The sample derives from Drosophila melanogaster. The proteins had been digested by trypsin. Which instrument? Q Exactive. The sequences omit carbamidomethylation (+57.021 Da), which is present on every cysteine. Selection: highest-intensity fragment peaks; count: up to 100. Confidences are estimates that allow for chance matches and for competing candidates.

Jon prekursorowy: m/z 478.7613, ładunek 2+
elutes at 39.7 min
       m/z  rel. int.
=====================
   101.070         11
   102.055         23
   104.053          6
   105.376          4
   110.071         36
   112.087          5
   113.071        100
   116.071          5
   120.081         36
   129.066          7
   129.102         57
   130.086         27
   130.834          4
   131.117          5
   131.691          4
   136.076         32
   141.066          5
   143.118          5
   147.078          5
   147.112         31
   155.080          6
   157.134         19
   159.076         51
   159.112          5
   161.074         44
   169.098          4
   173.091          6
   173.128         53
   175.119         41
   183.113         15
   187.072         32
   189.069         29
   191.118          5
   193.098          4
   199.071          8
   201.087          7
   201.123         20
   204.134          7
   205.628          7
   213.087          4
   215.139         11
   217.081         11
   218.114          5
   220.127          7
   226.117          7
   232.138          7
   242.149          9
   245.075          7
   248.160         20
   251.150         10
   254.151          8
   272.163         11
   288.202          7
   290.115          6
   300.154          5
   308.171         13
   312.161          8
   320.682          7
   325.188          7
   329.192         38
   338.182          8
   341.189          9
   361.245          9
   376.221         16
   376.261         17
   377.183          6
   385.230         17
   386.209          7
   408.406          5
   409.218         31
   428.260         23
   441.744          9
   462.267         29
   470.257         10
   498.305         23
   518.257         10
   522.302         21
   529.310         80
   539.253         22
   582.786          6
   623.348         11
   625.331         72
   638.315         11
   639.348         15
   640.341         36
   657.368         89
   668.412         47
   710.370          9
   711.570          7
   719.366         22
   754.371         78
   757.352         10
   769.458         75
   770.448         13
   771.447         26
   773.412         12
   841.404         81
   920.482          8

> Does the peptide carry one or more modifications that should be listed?
No, none to report.

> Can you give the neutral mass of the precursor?
955.508 Da, where the mass equals 2 times (m/z − 1.00728).

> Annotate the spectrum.
  175.119 y1 +R
  329.192 y3 +GP
  428.260 y4 +V
  529.310 y5 +T
  657.368 y6 +Q
  770.448 y7 +I
  187.072 b2 +DA
  300.154 b3 +I
  312.161 y3-NH3
  639.348 y6-H2O
  640.341 y6-NH3
  159.076 a2
  272.163 a3
  254.151 internal-VGP
  101.070 Imm-Q
  112.087 Imm-R-NH3

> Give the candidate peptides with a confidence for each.
DAIQTVGPR
Estimated confidence: secure